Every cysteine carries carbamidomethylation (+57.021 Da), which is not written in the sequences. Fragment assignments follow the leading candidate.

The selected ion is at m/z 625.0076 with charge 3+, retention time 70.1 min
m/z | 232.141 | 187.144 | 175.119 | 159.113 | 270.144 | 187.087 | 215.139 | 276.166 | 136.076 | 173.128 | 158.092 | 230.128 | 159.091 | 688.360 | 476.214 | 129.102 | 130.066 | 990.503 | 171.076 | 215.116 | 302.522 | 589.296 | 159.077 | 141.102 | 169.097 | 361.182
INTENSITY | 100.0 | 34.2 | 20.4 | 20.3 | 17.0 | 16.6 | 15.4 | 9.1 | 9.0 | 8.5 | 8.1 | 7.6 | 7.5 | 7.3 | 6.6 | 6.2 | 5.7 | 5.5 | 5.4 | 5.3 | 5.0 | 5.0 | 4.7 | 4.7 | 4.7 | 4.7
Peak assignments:
175.12: y1 +R
232.14: y2 +G
476.21: y4 +ED
589.30: y5 +L
688.36: y6 +V
158.09: y1-NH3
215.12: y2-NH3
169.10: b2-H2O
270.14: b3-H2O
159.11: a2
187.14: internal TI-CO
215.14: internal TI
Candidates, best first:
1. VSTITEADRIVVLEDGR [0.90]
Mass error: +3.0 ppm

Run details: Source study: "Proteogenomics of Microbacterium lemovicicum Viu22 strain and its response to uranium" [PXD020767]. Sample origin: Microbacterium sp. LEw-1055. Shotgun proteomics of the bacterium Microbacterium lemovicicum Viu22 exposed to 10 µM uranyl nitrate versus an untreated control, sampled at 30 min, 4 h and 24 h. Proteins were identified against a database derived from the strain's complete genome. Conditions of this sample: strain: Viu22. Protein cleavage by trypsin. Recorded on Q Exactive HF.